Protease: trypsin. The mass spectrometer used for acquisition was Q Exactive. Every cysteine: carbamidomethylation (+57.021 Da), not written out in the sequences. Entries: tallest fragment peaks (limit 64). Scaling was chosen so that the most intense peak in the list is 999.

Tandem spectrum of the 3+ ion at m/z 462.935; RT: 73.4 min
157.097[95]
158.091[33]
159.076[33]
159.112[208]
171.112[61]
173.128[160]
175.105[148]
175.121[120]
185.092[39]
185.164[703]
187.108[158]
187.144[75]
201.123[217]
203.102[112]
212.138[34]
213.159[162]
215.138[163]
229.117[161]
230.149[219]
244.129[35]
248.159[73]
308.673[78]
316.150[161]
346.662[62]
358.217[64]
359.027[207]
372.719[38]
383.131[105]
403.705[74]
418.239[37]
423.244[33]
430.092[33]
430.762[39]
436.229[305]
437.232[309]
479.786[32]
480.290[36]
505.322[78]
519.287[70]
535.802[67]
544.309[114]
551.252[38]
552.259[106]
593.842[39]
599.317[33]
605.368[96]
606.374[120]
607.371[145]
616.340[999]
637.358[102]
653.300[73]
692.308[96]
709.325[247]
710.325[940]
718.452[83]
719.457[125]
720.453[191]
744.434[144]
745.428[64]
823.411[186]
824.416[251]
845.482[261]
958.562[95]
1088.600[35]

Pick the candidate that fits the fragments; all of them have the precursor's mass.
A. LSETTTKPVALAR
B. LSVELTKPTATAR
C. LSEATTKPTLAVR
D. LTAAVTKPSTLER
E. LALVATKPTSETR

B.

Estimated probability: 99%
What each peak is: 158.091 y1-17; 173.128 a2; 175.121 y1; 201.123 b2; 244.129 int(ATA); 308.673 y6^2+; 316.150 int(SVE); 372.719 y7^2+; 418.239 y4; 423.244 y8^2+; 479.786 y9^2+; 480.290 y9^2+ 13C; 519.287 y5; 544.309 y10^2+; 593.842 y11^2+; 599.317 y6-17; 616.340 y6; 637.358 y12^2+; 744.434 y7; 845.482 y8; 958.562 y9